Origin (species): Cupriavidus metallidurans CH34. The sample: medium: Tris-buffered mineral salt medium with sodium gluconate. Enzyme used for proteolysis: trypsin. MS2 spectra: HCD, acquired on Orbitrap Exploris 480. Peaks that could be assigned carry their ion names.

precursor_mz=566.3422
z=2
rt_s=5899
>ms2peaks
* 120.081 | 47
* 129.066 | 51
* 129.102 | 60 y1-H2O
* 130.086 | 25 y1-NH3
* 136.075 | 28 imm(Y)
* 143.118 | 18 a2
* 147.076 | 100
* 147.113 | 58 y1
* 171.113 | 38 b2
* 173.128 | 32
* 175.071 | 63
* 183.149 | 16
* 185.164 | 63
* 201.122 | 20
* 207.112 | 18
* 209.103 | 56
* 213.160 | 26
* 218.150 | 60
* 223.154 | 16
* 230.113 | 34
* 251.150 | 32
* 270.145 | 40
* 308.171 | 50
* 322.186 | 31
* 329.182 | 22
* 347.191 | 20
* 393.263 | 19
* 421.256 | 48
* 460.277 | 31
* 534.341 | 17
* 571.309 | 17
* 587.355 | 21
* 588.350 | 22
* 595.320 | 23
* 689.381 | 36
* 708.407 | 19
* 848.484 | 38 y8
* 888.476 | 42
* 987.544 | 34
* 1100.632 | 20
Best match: VAIPYGLLASK (confidence 0.90)
PTMs: none
Elemental formula: C54H90N12O14
Calculated monoisotopic mass: 1130.6699 Da
Precursor mass error: -0.1 ppm
Bond coverage: 3 of 10
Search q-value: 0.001
Protein's organism: Cupriavidus metallidurans
Order taken from the database: V1-A2, P4-S10
Likely also present: SSLVAHLVAQTQLEAK (3+), giving b2 175.07, y2 218.15, y3 347.19, y4 460.28, b6 595.32, y6 689.38, b7 708.41, y8 888.48, y9 987.54, y10 1100.63